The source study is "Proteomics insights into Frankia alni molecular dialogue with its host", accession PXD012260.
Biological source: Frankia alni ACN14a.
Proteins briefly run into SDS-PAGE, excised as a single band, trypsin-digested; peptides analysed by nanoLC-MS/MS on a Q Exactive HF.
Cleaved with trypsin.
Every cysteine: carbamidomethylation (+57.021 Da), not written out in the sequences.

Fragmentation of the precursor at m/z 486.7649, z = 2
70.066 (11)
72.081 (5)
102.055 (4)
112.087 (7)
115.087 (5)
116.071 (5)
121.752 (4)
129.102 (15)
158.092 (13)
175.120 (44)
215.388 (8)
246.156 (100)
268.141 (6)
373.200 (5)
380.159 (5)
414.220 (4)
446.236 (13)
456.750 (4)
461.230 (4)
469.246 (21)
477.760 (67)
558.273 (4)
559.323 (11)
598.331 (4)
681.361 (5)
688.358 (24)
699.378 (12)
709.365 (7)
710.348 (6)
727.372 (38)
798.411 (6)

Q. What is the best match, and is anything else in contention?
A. WQVIAEAR
Probability: 0.90
Could also be: -

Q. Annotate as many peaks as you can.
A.
* 175.120 = y1
* 246.156 = y2
* 446.236 = y4
* 559.323 = y5
* 414.220 = b3
* 598.331 = b5
* 727.372 = b6
* 798.411 = b7
* 158.092 = y1-NH3
* 709.365 = b6-H2O
* 710.348 = b6-NH3
* 699.378 = a6
* 477.760 = precursor-H2O 2+
* 72.081 = imm(V)
* 102.055 = imm(E)
* 112.087 = imm(R-NH3)

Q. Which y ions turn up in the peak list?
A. y1, y2, y4 and y5.

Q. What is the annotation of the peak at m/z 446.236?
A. Identity of m/z 446.236: y4 - the last 4 residues (AEAR), charge 1+.

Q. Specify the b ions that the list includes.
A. b3, b5, b6 and b7.